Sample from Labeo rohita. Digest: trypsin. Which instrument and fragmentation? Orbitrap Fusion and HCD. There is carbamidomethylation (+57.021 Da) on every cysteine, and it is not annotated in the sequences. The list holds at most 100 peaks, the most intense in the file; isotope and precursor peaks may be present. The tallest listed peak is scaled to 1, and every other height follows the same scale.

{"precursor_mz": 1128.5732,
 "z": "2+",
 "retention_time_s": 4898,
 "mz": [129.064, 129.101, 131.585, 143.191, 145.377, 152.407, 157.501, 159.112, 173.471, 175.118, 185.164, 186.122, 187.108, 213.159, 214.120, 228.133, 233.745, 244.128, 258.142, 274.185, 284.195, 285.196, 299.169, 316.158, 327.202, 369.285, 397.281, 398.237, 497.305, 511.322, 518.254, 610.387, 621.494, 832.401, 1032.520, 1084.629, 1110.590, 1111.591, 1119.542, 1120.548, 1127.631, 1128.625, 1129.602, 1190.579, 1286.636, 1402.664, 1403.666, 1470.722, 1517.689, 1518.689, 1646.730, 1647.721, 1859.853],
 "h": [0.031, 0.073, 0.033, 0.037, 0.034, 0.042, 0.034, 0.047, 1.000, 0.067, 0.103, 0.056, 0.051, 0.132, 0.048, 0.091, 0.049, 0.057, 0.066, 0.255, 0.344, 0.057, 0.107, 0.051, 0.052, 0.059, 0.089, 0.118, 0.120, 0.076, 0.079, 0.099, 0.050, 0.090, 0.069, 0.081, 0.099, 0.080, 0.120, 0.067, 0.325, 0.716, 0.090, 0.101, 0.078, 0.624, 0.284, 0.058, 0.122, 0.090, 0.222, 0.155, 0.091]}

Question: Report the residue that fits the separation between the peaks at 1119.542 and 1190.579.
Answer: Observed difference: 71.037. Matching residue: alanine (A). Residue mass: 71.037.

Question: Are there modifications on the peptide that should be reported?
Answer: Modifications to report: none.

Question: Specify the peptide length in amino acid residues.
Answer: Residues: 21.

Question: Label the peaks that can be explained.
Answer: y1 at 175.118 | y2 at 274.185 | y4 at 518.254 | y7 at 832.401 | y9 at 1032.520 | y10 at 1119.542 | y11 at 1190.579 | y13 at 1402.664 | y14 at 1517.689 | y15 at 1646.730 | y17 at 1859.853 | b2 at 213.159 | b3 at 284.195 | b4 at 397.281 | b5 at 511.322 | b6 at 610.387 | a2 at 185.164 | a4 at 369.285 | int IN at 228.133 | int AIN at 299.169 | int INV at 327.202 | int AINV at 398.237 | b3 13C at 285.196 | y10 13C at 1120.548 | y13 13C at 1403.666 | y14 13C at 1518.689 | y15 13C at 1647.721

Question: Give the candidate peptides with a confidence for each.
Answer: VIAINVEDPDASSLNSIEDVR
Estimated probability: 99%